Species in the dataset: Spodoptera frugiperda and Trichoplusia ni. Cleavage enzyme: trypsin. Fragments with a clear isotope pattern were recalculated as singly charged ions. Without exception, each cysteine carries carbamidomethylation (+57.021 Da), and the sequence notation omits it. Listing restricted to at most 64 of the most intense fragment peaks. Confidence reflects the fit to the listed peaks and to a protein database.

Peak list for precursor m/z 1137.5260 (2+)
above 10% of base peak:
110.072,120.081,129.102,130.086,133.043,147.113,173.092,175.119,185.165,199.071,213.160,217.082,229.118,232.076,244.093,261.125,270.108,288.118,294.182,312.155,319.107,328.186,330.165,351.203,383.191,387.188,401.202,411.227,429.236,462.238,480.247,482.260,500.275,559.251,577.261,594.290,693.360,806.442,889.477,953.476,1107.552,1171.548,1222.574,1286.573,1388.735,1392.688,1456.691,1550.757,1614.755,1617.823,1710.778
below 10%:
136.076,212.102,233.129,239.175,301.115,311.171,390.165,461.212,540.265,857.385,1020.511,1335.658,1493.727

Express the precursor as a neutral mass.
It is 2273.037 Da, since (m/z − 1.00728) × 2 gives that value.

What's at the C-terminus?
That is lysine (K).

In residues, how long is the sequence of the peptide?
Its length is 21 residues.

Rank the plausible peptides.
  VLDTACGTGIDSMM[+15.9949]LVNEGFK | 90%
  VLDTACGTGIDSM[+15.9949]MLVNEGFK | 5%

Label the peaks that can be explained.
120.081 [imm(F)]; 129.102 [y1-H2O]; 130.086 [y1-NH3]; 133.043 [imm(C(cam))]; 147.113 [y1]; 173.092 [internal TA]; 185.165 [a2]; 199.071 [internal DT-H2O]; 213.160 [b2]; 217.082 [internal DT]; 229.118 [internal LD]; 232.076 [internal AC]; 244.093 [internal NE]; 261.125 [internal M[+15.9949]L]; 270.108 [internal DTA-H2O]; 288.118 [internal DTA]; 294.182 [y2]; 301.115 [internal NEG]; 312.155 [internal LDT-H2O]; 319.107 [internal CGT]; 328.186 [b3]; 330.165 [internal LDT]; 351.203 [y3]; 387.188 [internal TGID]; 401.202 [internal LDTA]; 411.227 [b4-H2O]; 429.236 [b4]; 462.238 [y4-H2O]; 480.247 [y4]; 482.260 [b5-H2O]; 500.275 [b5]; 577.261 [y5-NH3]; 594.290 [y5]; 693.360 [y6]; 806.442 [y7]; 857.385 [b9-H2O]; 889.477 [y8-CH4SO]; 953.476 [y8]; 1107.552 [y10-CH4SO]; 1171.548 [y10]; 1222.574 [y11-CH4SO]; 1286.573 [y11]; 1335.658 [y12-CH4SO]; 1392.688 [y13-CH4SO]; 1456.691 [y13]; 1493.727 [y14-CH4SO]; 1550.757 [y15-CH4SO]; 1614.755 [y15]; 1710.778 [y16-CH4SO]